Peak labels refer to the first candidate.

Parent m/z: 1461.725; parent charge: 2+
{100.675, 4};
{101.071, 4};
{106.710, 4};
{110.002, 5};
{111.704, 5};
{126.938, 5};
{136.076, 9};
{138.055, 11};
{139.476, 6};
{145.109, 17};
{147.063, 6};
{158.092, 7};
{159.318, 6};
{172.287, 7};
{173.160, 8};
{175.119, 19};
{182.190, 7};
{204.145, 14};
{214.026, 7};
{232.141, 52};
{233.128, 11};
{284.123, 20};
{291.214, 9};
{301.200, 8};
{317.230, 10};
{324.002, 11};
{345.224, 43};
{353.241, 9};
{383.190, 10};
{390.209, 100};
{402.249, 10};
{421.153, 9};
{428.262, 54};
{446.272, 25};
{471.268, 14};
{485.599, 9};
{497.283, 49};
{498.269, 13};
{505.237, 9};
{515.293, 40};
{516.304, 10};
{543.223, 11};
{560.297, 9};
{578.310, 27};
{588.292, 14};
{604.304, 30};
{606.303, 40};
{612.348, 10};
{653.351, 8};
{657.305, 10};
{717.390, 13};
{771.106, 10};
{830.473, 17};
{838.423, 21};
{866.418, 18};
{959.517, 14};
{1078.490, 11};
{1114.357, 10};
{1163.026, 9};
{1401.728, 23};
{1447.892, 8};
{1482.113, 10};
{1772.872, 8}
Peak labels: y(1) 175.119, y(3) 390.209, y(4) 505.237, y(5) 604.304, y(6) 717.390, y(7) 830.473, y(8) 959.517, y(12) 1401.728, b(1) 232.141, b(2) 345.224, b(3) 446.272, b(4) 606.303, b(6) 866.418, b(8) 1078.490, y(1)-NH3 158.092, b(3)-H2O 428.262, b(4)-H2O 588.292, a(1) 204.145, a(2) 317.230, a(4) 578.310, a(6) 838.423, internal-PDA 284.123, internal-PDAV 383.190, internal-C(cam)PY 421.153, internal-PDAVC(cam) 543.223, immonium Q 101.071, immonium Y 136.076, tag ion 145.109
Plausible peptides:
1. (itraq4)-SITC(cam)PYPDAVC(cam)ISQQVELIVDSQR (confidence 0.99)
Mods: an iTRAQ 4-plex tag on the N-terminus, carbamidomethylation on C4 and carbamidomethylation on C11
Elemental formula: C122[13C]3H204N33[15N]O42S2
Intensity explained: 64%
Cleavages seen: 14 of 23
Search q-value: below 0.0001
From protein: Lymphocyte antigen 6F (Ly6f, P35460)
Location: 43-66
Protein's organism: Mus musculus
Observed mass: 2921.435 Da

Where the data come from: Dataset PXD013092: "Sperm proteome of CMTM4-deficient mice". Organism: Mus musculus. The sample: material: sperm; itraq mix: Cmtm4 knockout and wild type. Enzyme: trypsin. Measured on Q Exactive.